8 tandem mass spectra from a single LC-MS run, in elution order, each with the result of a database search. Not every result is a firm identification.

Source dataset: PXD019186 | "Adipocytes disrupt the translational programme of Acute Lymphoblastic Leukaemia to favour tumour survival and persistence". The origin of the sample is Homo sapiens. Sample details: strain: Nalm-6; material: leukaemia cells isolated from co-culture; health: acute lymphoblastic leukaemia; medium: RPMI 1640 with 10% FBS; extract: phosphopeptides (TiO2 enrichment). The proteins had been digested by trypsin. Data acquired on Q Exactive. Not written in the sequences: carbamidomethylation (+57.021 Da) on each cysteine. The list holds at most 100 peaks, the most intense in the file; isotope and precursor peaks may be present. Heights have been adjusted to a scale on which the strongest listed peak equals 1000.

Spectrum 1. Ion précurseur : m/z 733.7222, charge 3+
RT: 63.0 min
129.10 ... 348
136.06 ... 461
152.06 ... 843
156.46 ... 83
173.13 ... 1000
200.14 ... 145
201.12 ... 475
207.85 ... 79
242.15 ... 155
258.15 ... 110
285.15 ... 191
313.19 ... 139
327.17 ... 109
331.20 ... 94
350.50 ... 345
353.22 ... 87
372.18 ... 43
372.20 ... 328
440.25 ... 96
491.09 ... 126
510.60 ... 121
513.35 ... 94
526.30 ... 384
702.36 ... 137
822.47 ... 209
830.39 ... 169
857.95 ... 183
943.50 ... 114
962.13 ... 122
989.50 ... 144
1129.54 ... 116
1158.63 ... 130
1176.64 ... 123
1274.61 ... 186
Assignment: SLGNILQAKPTSS[Phospho]PAKGPPQK [leaning]; or SLGNILQAKPTS[Phospho]SPAKGPPQK [doubtful]; or SLGNILQAKPT[Phospho]SSPAKGPPQK [doubtful]
Source protein: Treacle protein (TCOF1, Q13428)
What each peak is (best match):
526.30 y5+
822.47 y8+
989.50 y9+
1274.61 y12+
857.95 y16++
201.12 b2+
258.15 b3+
372.18 b4+
129.10 y1-H2O+
1176.64 y12-H3PO4+
173.13 a2+
285.15 int(LGN)
313.19 int(LQA)

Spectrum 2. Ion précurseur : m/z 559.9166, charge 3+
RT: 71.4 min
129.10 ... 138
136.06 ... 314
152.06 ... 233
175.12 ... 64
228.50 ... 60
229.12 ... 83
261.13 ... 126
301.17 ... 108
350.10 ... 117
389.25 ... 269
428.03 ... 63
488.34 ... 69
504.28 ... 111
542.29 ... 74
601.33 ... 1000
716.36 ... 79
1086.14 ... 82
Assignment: SKSDSY[Phospho]TLDPDTLR [doubtful]; or SKSDS[Phospho]YTLDPDTLR [doubtful]; or SKS[Phospho]DSYTLDPDTLR [doubtful]; or S[Phospho]KSDSYTLDPDTLR [doubtful]
What each peak is (best match):
175.12 y1+
389.25 y3+
504.28 y4+
601.33 y5+
301.17 y5++
716.36 y6+
229.12 int(LD)

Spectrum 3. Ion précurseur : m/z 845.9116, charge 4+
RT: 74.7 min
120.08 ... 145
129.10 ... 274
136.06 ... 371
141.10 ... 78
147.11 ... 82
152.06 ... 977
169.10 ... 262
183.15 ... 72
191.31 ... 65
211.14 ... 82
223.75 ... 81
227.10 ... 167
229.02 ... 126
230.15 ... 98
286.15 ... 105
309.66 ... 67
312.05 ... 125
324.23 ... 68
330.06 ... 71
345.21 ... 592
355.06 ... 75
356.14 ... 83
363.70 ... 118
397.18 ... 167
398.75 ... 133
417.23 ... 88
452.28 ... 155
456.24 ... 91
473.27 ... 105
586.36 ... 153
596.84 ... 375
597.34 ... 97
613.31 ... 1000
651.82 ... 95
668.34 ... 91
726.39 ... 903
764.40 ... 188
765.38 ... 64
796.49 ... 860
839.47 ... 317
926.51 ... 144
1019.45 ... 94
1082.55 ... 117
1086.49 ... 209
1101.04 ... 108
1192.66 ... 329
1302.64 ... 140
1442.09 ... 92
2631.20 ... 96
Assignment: RGAAAADLLSSS[Phospho]PESQHGGTQSPGGGQPLLQPTK [tentative]; or RGAAAADLLSS[Phospho]SPESQHGGTQSPGGGQPLLQPTK [doubtful]; or RGAAAADLLSSSPESQHGGTQS[Phospho]PGGGQPLLQPTK [doubtful]
Source protein: Tyrosine-protein phosphatase non-receptor type 23 (PTPN23, Q9H3S7)
What each peak is (best match):
147.11 y1+
345.21 y3+
473.27 y4+
586.36 y5+
796.49 y7+
398.75 y7++
1192.66 y12+
596.84 y12++
1101.04 y22++
613.31 b7+
726.39 b8+
363.70 b8++
839.47 b9+
926.51 b10+
129.10 y1-H2O+
230.15 y2-H2O+
456.24 y4-NH3+
1082.55 b12-H3PO4+
1086.49 b22-NH3++
183.15 int(PL-CO)
211.14 int(PL)
227.10 int(PE)
324.23 int(PLL)
397.18 int(PGGGQ)
452.28 int(QPLL)
597.34 y12++ M+1

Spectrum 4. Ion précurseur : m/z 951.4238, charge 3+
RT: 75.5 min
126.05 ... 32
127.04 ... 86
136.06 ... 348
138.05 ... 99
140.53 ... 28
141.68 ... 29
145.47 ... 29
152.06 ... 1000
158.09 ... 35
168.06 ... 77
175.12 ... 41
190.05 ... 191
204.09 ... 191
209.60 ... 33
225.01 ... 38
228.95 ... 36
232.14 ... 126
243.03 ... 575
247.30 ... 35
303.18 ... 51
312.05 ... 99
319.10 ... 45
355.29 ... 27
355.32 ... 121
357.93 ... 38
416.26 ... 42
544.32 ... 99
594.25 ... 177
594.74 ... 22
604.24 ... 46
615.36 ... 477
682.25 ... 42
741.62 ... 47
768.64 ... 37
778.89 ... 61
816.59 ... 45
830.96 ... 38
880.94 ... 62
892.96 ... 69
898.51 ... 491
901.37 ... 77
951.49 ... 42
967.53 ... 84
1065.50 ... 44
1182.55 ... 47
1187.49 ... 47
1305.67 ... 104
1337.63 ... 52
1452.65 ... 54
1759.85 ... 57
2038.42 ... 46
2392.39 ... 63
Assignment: [Acetyl]-M[Oxidation]EERPAETNANVDNSAS[Phospho]PSVAQLAGR [confident]
Modified residues: acetylation on the N-terminus, oxidation on M1 and phosphorylation on S17 | Explained intensity: 37% | Source protein: CapZ-interacting protein (RCSD1, Q6JBY9) | Stretches of unproven order: E3-R4, P5-E7, T8-A10, N11-V12, N14-A16, P18-V20
What each peak is:
175.12 y1+
232.14 y2+
303.18 y3+
416.26 y4+
544.32 y5+
615.36 y6+
898.51 y9+
1065.50 y10+
1337.63 y13+
1452.65 y14+
190.05 b1+
319.10 b2+
604.24 b4+
901.37 b7+
1187.49 b10+
594.25 b10++
158.09 y1-NH3+
967.53 y10-H3PO4+

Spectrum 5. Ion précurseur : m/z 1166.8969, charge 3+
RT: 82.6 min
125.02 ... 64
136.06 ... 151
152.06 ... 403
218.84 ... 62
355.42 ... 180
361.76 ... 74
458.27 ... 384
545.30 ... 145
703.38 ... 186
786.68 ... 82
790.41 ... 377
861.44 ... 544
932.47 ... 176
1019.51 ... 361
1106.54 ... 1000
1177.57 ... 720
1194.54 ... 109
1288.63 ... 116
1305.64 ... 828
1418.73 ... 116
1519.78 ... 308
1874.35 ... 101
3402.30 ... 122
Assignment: INKTS[Phospho]PVTASDPAGPSYAAATLQASSAASSASPVSR [tentative]; or INKTSPVTAS[Phospho]DPAGPSYAAATLQASSAASSASPVSR [doubtful]; or INKT[Phospho]SPVTASDPAGPSYAAATLQASSAASSASPVSR [doubtful]; or INKTSPVT[Phospho]ASDPAGPSYAAATLQASSAASSASPVSR [doubtful]
Source protein: DNA repair protein XRCC1 (XRCC1, P18887)
What each peak is (best match):
458.27 y4+
545.30 y5+
703.38 y7+
790.41 y8+
861.44 y9+
932.47 y10+
1019.51 y11+
1106.54 y12+
1177.57 y13+
1305.64 y14+
1418.73 y15+
1519.78 y16+
1194.54 b11+
1288.63 y14-NH3+

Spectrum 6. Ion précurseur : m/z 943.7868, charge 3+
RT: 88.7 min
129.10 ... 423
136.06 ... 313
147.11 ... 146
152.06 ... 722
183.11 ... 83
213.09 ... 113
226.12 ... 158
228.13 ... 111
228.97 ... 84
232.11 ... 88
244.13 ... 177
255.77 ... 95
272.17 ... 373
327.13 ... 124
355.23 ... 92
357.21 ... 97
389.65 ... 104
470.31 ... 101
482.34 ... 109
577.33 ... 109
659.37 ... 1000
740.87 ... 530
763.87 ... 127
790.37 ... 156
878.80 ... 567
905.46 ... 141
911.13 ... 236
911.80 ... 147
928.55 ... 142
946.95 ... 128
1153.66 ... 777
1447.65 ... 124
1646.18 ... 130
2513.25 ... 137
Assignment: KDLS[Phospho]LGLDDSRTNT[Phospho]PQGVLPSSQLK [doubtful]; or KDLSLGLDDS[Phospho]RTNT[Phospho]PQGVLPSSQLK [doubtful]; or KDLSLGLDDSRT[Phospho]NT[Phospho]PQGVLPSSQLK [doubtful]; or KDLS[Phospho]LGLDDS[Phospho]RTNTPQGVLPSSQLK [doubtful]
What each peak is (best match):
147.11 y1+
659.37 y6+
928.55 y9+
1153.66 y11+
577.33 y11++
244.13 b2+
357.21 b3+
129.10 y1-H2O+
226.12 b2-H2O+
790.37 b7-NH3+
911.13 precursor-H3PO4+++

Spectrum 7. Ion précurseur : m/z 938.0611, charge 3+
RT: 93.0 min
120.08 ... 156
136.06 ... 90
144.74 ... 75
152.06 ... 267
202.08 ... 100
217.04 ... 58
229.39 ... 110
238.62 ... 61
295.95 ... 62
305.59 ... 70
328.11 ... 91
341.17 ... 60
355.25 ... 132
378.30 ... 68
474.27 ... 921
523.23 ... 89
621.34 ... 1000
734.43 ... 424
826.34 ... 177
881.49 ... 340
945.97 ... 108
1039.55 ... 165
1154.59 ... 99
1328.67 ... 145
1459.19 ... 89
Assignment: [Gln->pyro-Glu]-QGS[Phospho]RESTDGSTNSNSSDGTFIFPTTR [tentative]; or [Gln->pyro-Glu]-QGSRES[Phospho]TDGSTNSNSSDGTFIFPTTR [doubtful]; or [Gln->pyro-Glu]-QGSREST[Phospho]DGSTNSNSSDGTFIFPTTR [doubtful]; or [Gln->pyro-Glu]-QGSRESTDGS[Phospho]TNSNSSDGTFIFPTTR [doubtful]
What each peak is (best match):
474.27 y4+
621.34 y5+
734.43 y6+
881.49 y7+
1039.55 y9+
1154.59 y10+
1328.67 y12+
523.23 b5-H3PO4+
826.34 b8-H3PO4+
202.08 int(NS)
120.08 immonium F

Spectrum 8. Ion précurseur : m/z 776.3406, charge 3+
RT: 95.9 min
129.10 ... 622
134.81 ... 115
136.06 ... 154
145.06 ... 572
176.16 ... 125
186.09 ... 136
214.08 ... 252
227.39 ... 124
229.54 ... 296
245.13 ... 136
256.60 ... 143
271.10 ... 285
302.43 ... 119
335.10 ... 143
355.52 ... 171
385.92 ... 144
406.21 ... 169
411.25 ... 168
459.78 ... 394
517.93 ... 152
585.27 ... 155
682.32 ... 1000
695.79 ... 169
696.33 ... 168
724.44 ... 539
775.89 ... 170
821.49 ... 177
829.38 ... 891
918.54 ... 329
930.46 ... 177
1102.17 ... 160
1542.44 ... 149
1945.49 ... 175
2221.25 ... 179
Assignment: SGSSS[Phospho]PDSEITELKFPSINHD [tentative]; or SGSSSPDSEIT[Phospho]ELKFPSINHD [doubtful]; or SGS[Phospho]SSPDSEITELKFPSINHD [doubtful]; or SGSSSPDS[Phospho]EITELKFPSINHD [doubtful]
What each peak is (best match):
271.10 y2+
585.27 y5+
682.32 y6+
829.38 y7+
145.06 b2+
214.08 b3-H2O+